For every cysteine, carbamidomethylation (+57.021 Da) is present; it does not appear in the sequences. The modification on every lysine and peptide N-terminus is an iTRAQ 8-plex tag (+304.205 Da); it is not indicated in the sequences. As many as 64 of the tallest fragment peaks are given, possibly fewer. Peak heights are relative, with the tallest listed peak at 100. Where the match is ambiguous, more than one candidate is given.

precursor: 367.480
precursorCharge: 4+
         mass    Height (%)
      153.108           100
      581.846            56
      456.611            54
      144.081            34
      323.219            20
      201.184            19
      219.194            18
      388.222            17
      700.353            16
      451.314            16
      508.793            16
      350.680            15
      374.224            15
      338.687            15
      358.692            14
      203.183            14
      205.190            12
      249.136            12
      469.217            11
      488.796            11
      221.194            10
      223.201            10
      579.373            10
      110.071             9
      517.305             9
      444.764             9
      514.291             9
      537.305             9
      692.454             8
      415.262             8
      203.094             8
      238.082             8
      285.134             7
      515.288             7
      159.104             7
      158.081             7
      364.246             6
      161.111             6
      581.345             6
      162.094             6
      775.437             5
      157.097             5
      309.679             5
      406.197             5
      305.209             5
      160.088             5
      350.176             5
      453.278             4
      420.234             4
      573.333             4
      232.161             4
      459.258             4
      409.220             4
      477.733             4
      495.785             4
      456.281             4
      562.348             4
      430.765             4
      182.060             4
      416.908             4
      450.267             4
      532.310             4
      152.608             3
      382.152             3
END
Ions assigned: 451.314 is y1 +K | 579.373 is y2 +Q | 692.454 is y3 +I | 415.262 is y4^2+ +H | 488.796 is y5^2+ +F | 532.310 is y6^2+ +S | 775.437 is b4 | 388.222 is b4^2+ | 444.764 is b5^2+ +I | 508.793 is b6^2+ +Q | 562.348 is y2-NH3 | 110.071 is immonium H | 305.209 is cleaved tag
Peptide matches:
1. VSFHIQK - high, 99%
Calculated mass: 1465.8867 Da; Cleavages seen: 6 of 6; Protein match: Ribosomal protein L37 (PTTT1_LOCUS43732, A0A8J9SGK1); Residues the ladder does not order: none

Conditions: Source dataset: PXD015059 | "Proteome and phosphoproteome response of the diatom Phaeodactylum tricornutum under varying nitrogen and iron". Taxonomy: Phaeodactylum tricornutum. Proteins were digested with trypsin. Mass spectrometer used: LTQ Orbitrap Velos.